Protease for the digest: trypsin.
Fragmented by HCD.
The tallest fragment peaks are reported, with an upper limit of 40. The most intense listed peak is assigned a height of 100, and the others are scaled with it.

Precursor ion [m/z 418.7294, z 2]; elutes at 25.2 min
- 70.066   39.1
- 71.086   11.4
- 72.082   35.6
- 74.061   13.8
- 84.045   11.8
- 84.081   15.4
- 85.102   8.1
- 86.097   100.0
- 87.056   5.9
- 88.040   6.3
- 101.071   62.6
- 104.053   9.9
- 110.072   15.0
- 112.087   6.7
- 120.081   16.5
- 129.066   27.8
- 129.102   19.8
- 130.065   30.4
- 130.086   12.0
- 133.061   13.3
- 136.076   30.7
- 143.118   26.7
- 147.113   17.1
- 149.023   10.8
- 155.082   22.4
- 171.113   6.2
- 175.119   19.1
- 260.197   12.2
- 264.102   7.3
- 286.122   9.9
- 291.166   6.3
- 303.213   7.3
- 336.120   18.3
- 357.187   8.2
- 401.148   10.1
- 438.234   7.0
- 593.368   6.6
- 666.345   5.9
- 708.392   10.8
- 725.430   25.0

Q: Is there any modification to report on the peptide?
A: No reportable modification.

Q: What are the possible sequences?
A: GADGYLLK (0.98)

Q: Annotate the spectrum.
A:
- imm. K-17, 84.08
- imm. L/I, 86.10
- imm. D, 88.04
- a2, 101.07
- b2, 129.07
- y1-18, 129.10
- y1-17, 130.09
- imm. Y, 136.08
- y1, 147.11
- y2, 260.20
- int DGY, 336.12
- y5, 593.37
- y6, 708.39

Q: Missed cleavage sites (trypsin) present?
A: Missed sites: 0.

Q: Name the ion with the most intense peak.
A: Peak m/z 86.097 -> imm. L/I: the immonium ion of leucine or isoleucine.

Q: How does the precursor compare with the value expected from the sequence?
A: Theoretical m/z = 418.7293, thus error = +0.3 ppm.

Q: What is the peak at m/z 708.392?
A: Peak m/z 708.392 -> y6: the last 6 residues (DGYLLK), charge 1+.